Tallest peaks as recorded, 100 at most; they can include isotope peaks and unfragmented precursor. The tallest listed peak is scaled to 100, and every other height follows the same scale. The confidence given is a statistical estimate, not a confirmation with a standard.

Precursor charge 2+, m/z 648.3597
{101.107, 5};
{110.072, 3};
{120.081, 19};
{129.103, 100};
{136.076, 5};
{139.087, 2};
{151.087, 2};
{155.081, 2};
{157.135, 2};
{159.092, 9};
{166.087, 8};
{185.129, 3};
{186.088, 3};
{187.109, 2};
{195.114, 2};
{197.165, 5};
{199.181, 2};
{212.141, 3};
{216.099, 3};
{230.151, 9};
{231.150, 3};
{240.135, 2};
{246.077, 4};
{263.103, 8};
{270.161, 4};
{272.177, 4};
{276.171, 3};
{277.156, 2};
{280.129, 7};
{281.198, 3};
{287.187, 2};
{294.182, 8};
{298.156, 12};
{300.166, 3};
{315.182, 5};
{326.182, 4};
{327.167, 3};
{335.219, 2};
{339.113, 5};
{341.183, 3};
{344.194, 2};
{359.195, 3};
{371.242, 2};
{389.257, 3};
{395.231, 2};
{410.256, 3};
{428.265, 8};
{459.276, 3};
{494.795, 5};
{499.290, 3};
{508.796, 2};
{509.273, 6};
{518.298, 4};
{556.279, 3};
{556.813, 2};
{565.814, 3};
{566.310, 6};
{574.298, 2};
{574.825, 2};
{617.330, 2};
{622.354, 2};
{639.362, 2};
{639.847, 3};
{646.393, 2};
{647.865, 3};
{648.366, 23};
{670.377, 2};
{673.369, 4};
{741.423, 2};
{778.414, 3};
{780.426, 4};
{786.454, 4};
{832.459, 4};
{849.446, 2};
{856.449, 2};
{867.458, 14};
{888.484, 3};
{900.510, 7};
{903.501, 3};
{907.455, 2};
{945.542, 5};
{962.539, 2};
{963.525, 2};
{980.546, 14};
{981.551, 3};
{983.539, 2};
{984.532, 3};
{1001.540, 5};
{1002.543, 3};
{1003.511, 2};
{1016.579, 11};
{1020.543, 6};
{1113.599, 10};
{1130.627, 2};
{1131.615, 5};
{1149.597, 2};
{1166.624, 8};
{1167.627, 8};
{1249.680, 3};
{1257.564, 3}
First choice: KFLEKGELANF, fairly confident, 90%
Modified residues: none
Mass error: +9.8 ppm
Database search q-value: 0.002
Neutral mass: 1294.705 Da
Order taken from the database: K1-F2, G6-E7
Marked peaks: 101.107 = a1, 120.081 = imm F, 166.087 = y1, 263.103 = y2-NH3, 276.171 = b2, 280.129 = y2, 315.182 = b5-NH3^2+, 371.242 = b3-H2O, 389.257 = b3, 508.796 = b9^2+, 518.298 = b4, 556.813 = b10-H2O^2+, 565.814 = b10^2+, 639.847 = precursor-NH3^2+, 646.393 = b5, 778.414 = y7, 832.459 = b7, 907.455 = y8, 945.542 = b8, 1003.511 = y9-NH3, 1016.579 = b9, 1020.543 = y9, 1113.599 = b10-NH3, 1130.627 = b10, 1149.597 = y10-H2O

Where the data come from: Sample origin: Homo sapiens. Protease treatment was omitted before the peptides were measured. Analysis was carried out on orbitrap.